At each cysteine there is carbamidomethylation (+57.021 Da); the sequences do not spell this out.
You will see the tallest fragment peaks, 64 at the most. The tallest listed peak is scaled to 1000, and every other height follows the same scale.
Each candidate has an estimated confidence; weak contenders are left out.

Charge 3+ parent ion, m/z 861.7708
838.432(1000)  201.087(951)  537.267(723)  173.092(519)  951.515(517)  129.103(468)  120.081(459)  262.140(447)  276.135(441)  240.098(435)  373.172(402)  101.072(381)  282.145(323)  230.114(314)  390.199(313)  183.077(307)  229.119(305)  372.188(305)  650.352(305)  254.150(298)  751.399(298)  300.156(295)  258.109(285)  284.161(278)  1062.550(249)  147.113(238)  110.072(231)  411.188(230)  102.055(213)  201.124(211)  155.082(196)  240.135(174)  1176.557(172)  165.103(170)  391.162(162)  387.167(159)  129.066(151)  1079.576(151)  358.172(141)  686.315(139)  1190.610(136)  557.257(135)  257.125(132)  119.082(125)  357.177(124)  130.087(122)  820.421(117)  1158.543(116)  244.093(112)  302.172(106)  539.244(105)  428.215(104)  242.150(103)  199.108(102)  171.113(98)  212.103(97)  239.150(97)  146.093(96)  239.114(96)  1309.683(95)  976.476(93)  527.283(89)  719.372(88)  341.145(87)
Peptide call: EAVEQFQKTDVTQQLSTLFQDK (confidence 99%)
Calculated monoisotopic mass: 2582.2864 Da
Precursor error: +1.6 ppm
Share of listed intensity explained: 85%
Bond coverage: 13 of 21
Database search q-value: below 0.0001
Protein's organism: Mus musculus
Order not fixed by the main ion series: E1-A2, E4-Q5, F6-D10, V11-Q13
Fragment ions: 101.072: imm Q, 102.055: a1, 120.081: imm F, 129.103: y1-H2O, 130.087: y1-NH3, 147.113: y1, 171.113: internal-AV, 173.092: a2, 183.077: b2-H2O, 201.087: b2, 201.124: internal-VT, 212.103: internal-TQ-H2O, 229.119: internal-VE, 230.114: internal-TQ, 240.098: internal-EQ-H2O, 242.150: internal-QL, 244.093: internal-QD, 257.125: internal-QQ, 258.109: internal-EQ, 262.140: y2, 276.135: internal-QF, 282.145: b3-H2O, 284.161: internal-LST-H2O, 300.156: b3, 302.172: internal-LST, 357.177: internal-VEQ, 358.172: internal-TQQ, 372.188: y3-H2O, 373.172: y3-NH3, 390.199: y3, 391.162: internal-FQD, 411.188: b4-H2O, 428.215: internal-AVEQ, 537.267: y4, 539.244: b5-H2O, 557.257: b5, 650.352: y5, 686.315: b6-H2O, 751.399: y6, 820.421: y7-H2O, 838.432: y7, 951.515: y8, 1062.550: y9-NH3, 1079.576: y9, 1158.543: b10-H2O, 1176.557: b10, 1190.610: y10-NH3

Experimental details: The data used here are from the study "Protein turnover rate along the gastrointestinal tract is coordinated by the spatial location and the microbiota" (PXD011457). Sample organism: Mus musculus. The digest was prepared with trypsin. Ions fragmented via HCD.